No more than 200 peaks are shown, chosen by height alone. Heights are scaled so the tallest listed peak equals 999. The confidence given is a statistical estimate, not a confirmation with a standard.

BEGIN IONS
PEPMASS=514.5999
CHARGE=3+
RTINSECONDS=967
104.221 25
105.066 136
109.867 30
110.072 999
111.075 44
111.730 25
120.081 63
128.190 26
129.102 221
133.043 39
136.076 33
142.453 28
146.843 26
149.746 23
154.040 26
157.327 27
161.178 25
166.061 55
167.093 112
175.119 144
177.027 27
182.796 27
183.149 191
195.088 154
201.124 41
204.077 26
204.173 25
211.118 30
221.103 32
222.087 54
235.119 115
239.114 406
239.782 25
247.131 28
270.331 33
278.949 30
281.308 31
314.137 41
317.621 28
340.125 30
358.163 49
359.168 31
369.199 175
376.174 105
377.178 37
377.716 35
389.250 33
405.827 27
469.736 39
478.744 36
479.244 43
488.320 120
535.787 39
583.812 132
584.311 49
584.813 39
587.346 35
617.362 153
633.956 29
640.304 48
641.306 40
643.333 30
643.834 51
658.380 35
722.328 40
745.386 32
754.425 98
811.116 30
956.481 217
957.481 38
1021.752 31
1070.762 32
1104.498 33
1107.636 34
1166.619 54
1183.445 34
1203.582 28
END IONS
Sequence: THHPISDHEVTLR
Chance of being right: 99%
Modifications: none
Calculated mass: 1540.7746 Da
Precursor error: +2.1 ppm
Share of listed intensity explained: 60%
Observed mass: 1540.778 Da
Order not fixed by the main ion series: T1-H2, P4-I5, S6-D7, T11-L12
Annotated peaks: immonium H = 110.072 | immonium H isotope = 111.075 | y1 = 175.119 | internal IS = 201.124 | a2 = 211.118 | b2-H2O = 221.103 | internal HP = 235.119 | b2 = 239.114 | internal SDH = 340.125 | b3-H2O = 358.163 | y6-NH3²⁺ = 369.199 | b3 = 376.174 | b3 isotope = 377.178 | y6²⁺ = 377.716 | y3 = 389.250 | y8-H2O²⁺ = 469.736 | y8²⁺ = 478.744 | y8²⁺ isotope = 479.244 | y4 = 488.320 | y10²⁺ = 583.812 | y10²⁺ isotope = 584.311 | y10²⁺ 2nd isotope = 584.813 | y5 = 617.362 | y11-H2O²⁺ = 643.333 | y11-NH3²⁺ = 643.834 | y6 = 754.425 | y8 = 956.481 | y8 isotope = 957.481 | y10 = 1166.619

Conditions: Material from Homo sapiens was analysed. Recorded for this sample: strain: EBV-transformed B-lymphoblastoid cell line; material: cells; medium: RPMI with 10% fetal calf serum; extract: HLA-DQ bound peptides, anti-DQ affinity purification and acid elution; method: nano-LC C18, Q Exactive data-dependent acquisition, positive mode. Precursors were fragmented using HCD.